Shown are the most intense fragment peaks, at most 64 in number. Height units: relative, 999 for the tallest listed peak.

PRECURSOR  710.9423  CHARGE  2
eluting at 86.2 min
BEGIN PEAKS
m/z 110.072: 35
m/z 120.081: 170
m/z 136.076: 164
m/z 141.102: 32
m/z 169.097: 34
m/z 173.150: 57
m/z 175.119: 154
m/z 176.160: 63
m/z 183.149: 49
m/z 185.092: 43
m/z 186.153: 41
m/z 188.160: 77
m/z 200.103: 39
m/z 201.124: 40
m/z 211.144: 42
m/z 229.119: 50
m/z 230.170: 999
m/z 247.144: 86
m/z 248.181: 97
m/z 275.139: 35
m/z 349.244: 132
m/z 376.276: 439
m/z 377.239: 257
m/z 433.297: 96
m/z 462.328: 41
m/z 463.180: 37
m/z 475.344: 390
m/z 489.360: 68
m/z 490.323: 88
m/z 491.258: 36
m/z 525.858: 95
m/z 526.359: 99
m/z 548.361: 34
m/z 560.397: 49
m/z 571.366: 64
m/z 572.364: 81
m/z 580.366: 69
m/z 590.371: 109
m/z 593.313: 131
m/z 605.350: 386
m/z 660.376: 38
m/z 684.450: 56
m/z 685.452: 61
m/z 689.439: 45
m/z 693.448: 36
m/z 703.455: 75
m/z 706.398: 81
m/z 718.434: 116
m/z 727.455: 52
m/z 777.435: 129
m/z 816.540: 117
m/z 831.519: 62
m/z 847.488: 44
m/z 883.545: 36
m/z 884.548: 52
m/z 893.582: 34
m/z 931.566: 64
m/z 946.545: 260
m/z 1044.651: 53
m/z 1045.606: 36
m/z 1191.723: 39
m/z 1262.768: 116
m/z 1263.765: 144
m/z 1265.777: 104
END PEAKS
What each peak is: 376.276 = y1 +K(+229.16) | 475.344 = y2 +V | 590.371 = y3 +D | 703.455 = y4 +L | 816.540 = y5 +L | 931.566 = y6 +D | 1044.651 = y7 +I | 377.239 = b1 +(+229.16)-F | 490.323 = b2 +I | 605.350 = b3 +D | 718.434 = b4 +L | 831.519 = b5 +L | 946.545 = b6 +D | 1045.606 = b7 +V | 572.364 = y3-H2O | 685.452 = y4-H2O | 349.244 = a1 | 462.328 = a2 | 201.124 = internal-ID-CO | 229.119 = internal-ID | 120.081 = imm F | 230.170 = cleaved tag
Candidate sequences:
1) (+229.16)-FIDLLDVK(+229.16): high
Mods: a TMT 6/10/11-plex tag on the N-terminus and a TMT 6/10/11-plex tag on K8
Molecular formula: C62[13C]8H115N11[15N]2O17
Error: -3.0 ppm
Cleavages seen: 7 of 7
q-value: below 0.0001
Order taken from the database: none

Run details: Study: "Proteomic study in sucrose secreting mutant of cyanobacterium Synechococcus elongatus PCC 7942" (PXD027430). Source species: Synechococcus elongatus PCC 7942 = FACHB-805. The sample: strain: PCC 7942. Peptides were generated by digestion with trypsin. Spectra were acquired on Q Exactive HF.